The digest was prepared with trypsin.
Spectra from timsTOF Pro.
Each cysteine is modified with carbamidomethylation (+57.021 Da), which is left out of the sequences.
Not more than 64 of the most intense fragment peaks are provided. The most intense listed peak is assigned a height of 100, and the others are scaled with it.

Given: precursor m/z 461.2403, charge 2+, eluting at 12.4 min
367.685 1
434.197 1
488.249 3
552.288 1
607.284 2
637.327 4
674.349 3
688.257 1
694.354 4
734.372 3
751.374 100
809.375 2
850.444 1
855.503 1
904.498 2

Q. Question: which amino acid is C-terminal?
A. R (arginine).

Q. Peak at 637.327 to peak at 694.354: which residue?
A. The peaks are 57.027 apart, matching glycine (G) with residue mass 57.021.

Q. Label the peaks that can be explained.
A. 637.33 -> y5, 694.35 -> y6 +G, 751.37 -> y7 +G, 850.44 -> y8 +V

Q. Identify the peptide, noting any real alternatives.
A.
- AVGGSFVER | 99%

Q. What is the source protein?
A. Plasma membrane ATPase (L917_03769, W2LPP5), residues 923 to 931; it is shared, with other genes numbering 1.

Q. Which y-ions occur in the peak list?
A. y5, y6, y7 and y8.

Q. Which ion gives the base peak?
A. Peak m/z 751.374 -> y7: the last 7 residues (GGSFVER), charge 1+.

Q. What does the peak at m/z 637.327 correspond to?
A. The ion at m/z 637.327 is y5, corresponding to the last 5 residues (SFVER), charge 1+.